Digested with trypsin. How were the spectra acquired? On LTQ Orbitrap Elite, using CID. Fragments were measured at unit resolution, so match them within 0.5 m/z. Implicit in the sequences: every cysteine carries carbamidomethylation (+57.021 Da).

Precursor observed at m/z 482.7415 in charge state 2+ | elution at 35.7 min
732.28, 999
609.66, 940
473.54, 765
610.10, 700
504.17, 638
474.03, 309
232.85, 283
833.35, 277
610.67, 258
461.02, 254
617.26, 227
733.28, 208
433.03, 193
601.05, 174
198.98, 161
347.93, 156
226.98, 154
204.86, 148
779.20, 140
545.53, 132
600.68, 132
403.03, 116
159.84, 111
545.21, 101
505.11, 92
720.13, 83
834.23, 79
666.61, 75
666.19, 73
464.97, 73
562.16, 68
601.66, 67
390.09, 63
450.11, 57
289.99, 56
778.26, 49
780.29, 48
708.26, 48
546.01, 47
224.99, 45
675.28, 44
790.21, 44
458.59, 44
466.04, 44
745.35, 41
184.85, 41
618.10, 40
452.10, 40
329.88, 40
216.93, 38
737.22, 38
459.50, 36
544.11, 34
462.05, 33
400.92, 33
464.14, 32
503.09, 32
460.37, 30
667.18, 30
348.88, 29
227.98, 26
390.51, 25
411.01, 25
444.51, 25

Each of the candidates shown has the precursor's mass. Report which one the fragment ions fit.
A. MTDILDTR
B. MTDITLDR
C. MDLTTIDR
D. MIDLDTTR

Candidate B: MTDITLDR. Matches (b and y ions) = 8 for A, 12 for B, 8 for C and 4 for D.

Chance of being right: 99%
Identified fragments: y(6) 732.28, p-H2O^2 473.54, y(4) 504.17, b(2) 232.85, y(7) 833.35, b(4) 461.02, y(5) 617.26, y(6) iso1 733.28, a(4) 433.03, b(3) 347.93, a(2) 204.86, y(3) 403.03, y(4) iso1 505.11, y(7) iso1 834.23, b(5) 562.16, y(2) 289.99, b(6) 675.28, b(7) 790.21, y(5) iso1 618.10, b(5)-H2O 544.11, b(4) iso1 462.05